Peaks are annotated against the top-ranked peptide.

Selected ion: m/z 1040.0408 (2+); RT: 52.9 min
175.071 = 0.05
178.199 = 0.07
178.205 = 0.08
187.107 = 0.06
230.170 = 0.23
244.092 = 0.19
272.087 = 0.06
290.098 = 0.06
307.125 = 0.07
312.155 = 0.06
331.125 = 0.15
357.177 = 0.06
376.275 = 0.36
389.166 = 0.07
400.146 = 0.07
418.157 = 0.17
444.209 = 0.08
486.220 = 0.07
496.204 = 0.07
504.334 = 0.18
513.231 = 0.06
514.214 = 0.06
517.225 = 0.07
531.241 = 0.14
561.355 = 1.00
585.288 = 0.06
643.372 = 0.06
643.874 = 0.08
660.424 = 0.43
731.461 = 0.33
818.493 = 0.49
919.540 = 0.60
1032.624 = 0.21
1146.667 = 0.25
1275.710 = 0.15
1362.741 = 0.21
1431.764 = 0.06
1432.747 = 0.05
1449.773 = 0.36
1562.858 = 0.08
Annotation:
* 376.275 = y1
* 504.334 = y2
* 561.355 = y3
* 660.424 = y4
* 731.461 = y5
* 818.493 = y6
* 919.540 = y7
* 1032.624 = y8
* 1146.667 = y9
* 1275.710 = y10
* 1362.741 = y11
* 1449.773 = y12
* 1562.858 = y13
* 187.107 = b2
* 389.166 = b4
* 517.225 = b5
* 1431.764 = y12-H2O
* 1432.747 = y12-NH3
* 175.071 = internal SS
* 244.092 = internal DQ
* 272.087 = internal SSD-H2O
* 290.098 = internal SSD
* 331.125 = internal SDQ
* 357.177 = internal DQL
* 418.157 = internal SSDQ
* 444.209 = internal SDQL
* 230.170 = tag ion
Sequences that fit:
  VSSDQLSSENLTSAVGQK(+229.16) (99%)
PTMs: a TMT 6/10/11-plex tag on K18; Molecular formula: C83[13C]4H148N23[15N]O34; Calculated monoisotopic mass: 2078.0694 Da; Intensity explained: 86%; Bond coverage: 15 of 17; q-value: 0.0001; From protein: von Willebrand factor A domain-containing protein 8 (Vwa8, Q8CC88); Organism: Mus musculus; Order not fixed by the main ion series: V1-S2, S3-D4

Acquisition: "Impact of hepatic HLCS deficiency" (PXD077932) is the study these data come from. Organism(s): Mus musculus. Sample details: run type: fraction series; material: liver; genotype: Hlcs floxed; time: 24 h fasted; tmt mix: eGFP-injected control and iCre-injected Hlcs liver knockout; fraction: 19. Protease for the digest: trypsin. MS instrument: Orbitrap Fusion Lumos | fragmentation: HCD.